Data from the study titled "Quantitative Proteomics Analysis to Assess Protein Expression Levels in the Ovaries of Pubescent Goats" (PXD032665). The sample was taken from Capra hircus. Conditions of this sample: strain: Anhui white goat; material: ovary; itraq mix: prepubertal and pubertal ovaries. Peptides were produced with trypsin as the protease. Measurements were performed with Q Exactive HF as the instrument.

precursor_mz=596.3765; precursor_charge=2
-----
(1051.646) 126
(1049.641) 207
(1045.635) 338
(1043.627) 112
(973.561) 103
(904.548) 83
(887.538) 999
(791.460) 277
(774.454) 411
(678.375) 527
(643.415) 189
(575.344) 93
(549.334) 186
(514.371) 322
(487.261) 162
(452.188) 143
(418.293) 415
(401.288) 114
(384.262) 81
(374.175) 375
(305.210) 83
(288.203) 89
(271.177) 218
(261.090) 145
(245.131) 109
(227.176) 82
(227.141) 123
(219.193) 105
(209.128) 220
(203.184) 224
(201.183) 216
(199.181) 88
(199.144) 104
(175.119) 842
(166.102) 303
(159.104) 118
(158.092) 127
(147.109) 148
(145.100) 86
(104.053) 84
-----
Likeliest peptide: [iTRAQ8plex]-LMELLLR
Match confidence: 95%
Mods: an iTRAQ 8-plex tag on the N-terminus
Monoisotopic mass: 1190.7364 Da
Precursor mass error: +1.7 ppm
Matched intensity: 56%
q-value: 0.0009
Measured neutral mass: 1190.738 Da
Residues whose order the peaks leave open: none
Explained peaks:
* 104.05 = immonium M
* 158.09 = y(1)-NH3
* 175.12 = y(1)
* 199.18 = int LL-CO
* 227.18 = int LL
* 261.09 = int ME
* 271.18 = y(2)-NH3
* 288.20 = y(2)
* 305.21 = cleaved tag
* 374.18 = int MEL
* 384.26 = y(3)-NH3
* 401.29 = y(3)
* 418.29 = b(1)
* 487.26 = int MELL
* 514.37 = y(4)
* 549.33 = b(2)
* 643.42 = y(5)
* 678.38 = b(3)
* 774.45 = y(6)
* 791.46 = b(4)
* 904.55 = b(5)